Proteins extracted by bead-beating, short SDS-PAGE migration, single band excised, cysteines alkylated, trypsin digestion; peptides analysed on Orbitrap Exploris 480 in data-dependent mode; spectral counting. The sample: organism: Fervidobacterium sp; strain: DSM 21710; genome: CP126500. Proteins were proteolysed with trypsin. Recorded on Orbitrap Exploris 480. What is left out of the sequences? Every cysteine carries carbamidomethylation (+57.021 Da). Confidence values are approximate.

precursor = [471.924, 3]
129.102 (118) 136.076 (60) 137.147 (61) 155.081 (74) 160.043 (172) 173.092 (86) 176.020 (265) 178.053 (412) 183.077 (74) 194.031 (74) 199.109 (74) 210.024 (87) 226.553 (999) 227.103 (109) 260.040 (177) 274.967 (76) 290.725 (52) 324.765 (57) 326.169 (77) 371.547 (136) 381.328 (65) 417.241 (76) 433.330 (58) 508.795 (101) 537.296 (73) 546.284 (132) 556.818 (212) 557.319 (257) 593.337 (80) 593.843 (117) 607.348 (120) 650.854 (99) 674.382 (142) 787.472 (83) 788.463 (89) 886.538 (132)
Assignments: 417.241 is y3, 546.284 is y4, 674.382 is y5, 787.472 is y6, 886.538 is y7, 556.818 is y9²⁺, 371.547 is y9³⁺, 607.348 is y10²⁺, 183.077 is b2-H2O, 173.092 is a2, 326.169 is internal PEV, 557.319 is y9²⁺ 13C
Peptide: EATPEVIKELER
Certainty: 99%
Mods: none
Elemental formula: C61H104N16O22
Cleavages seen: 7 of 11
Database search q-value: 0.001
Protein: Large ribosomal subunit protein bL9 (rplI, A0A7V4KCK3)
Residues: 38-49
Order not fixed by the main ion series: E1-A2, P4-E5, L10-R12